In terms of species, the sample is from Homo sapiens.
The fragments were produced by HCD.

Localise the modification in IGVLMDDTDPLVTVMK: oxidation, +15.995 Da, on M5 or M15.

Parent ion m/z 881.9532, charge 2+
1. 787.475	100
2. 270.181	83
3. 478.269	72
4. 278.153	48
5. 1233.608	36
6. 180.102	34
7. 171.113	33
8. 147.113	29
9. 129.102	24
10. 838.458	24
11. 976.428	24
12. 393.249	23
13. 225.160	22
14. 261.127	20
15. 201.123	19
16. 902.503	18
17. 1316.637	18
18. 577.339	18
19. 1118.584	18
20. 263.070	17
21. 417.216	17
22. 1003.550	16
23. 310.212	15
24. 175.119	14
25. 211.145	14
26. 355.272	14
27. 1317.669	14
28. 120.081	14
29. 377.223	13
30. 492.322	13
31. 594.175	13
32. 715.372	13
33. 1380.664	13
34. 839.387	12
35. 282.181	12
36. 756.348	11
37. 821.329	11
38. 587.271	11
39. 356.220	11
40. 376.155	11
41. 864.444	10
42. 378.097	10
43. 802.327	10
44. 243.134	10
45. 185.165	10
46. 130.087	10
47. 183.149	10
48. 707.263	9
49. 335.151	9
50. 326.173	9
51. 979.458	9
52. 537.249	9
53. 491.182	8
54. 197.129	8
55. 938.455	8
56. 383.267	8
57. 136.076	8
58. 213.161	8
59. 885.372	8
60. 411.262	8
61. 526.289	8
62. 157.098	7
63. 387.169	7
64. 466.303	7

Site: M5. Peptide: IGVLM(ox)DDTDPLVTVMK. The ions y2 at 278.153, y4 at 478.269 and y7 at 787.475 fit M5 and not M15.

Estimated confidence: very high, 99%
Fragment matches: y1 = 147.11, y2 = 278.15, y3 = 377.22, y4 = 478.27, y5 = 577.34, y7 = 787.48, y8 = 902.50, y9 = 1003.55, y10 = 1118.58, y11 = 1233.61, b2 = 171.11, b3 = 270.18, b4 = 383.27, b9 = 976.43, y1-H2O = 129.10, y1-NH3 = 130.09, y2-NH3 = 261.13, y12-CH4SO = 1316.64, b5-CH4SO = 466.30, a4 = 355.27, int. GV = 157.10, int. PL-CO = 183.15, int. VL-CO = 185.17, int. VT = 201.12, int. PL = 211.15, int. VL = 213.16, int. M(ox)D = 263.07, int. PLV = 310.21, int. DPL = 326.17, int. LM(ox)D = 376.16, int. M(ox)DD = 378.10, int. PLVT = 411.26, int. GVLM(ox) = 417.22, int. LM(ox)DD = 491.18